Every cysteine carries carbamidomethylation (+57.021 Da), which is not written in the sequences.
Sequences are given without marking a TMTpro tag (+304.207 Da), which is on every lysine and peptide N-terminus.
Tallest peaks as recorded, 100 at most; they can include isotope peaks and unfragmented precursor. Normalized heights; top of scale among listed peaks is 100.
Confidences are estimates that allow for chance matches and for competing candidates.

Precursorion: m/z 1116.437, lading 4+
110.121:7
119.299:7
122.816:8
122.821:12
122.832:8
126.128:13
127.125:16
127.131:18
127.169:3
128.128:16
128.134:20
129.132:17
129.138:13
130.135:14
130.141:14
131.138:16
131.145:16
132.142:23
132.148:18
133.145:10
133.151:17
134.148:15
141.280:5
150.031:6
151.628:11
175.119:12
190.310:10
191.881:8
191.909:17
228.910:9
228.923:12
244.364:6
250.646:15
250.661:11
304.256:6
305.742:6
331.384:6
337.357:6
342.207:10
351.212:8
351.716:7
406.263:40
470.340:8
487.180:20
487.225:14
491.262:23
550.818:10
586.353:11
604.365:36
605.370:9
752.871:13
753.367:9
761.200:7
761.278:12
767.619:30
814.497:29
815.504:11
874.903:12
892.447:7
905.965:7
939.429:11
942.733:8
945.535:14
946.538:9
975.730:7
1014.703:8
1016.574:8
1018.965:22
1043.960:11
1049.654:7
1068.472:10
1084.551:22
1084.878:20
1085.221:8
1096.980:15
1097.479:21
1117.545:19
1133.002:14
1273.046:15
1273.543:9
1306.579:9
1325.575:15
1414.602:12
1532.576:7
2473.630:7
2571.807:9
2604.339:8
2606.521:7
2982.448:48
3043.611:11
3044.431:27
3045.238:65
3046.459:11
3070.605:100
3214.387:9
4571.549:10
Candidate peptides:
#1 TPTPLMANDS[+79.9663]T[+79.9663]ET[+79.9663]S[+79.9663]EAGEEEEDHEGDSENKER, likely
Precursor neutral mass: 4461.719 Da
Identified fragments:
tag reporter 126.128
tag reporter 127.125
tag reporter 127.131
tag reporter 128.128
tag reporter 128.134
tag reporter 129.132
tag reporter 129.138
tag reporter 130.135
tag reporter 130.141
tag reporter 131.138
tag reporter 131.145
tag reporter 132.142
tag reporter 132.148
tag reporter 133.145
tag reporter 133.151
tag reporter 134.148
y1 175.119
b1 406.263
b3-H2O 586.353
b3 604.365
b3 isotope 605.370
y10²⁺ 752.871
y10²⁺ isotope 753.367
b5 814.497
b5 isotope 815.504
y12²⁺ 874.903
y13²⁺ 939.429
b6 945.535
b6 isotope 946.538
b7 1016.574
y15²⁺ 1068.472
y16²⁺ 1096.980
y16²⁺ isotope 1097.479

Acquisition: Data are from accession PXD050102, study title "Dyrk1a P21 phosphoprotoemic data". Sample origin: Mus musculus. The sample: material: whole brain; time: postnatal day 21; extract: phosphopeptide immunoaffinity enrichment. enzyme=trypsin. The measurements used Orbitrap Fusion as the mass spectrometer and HCD for fragmentation.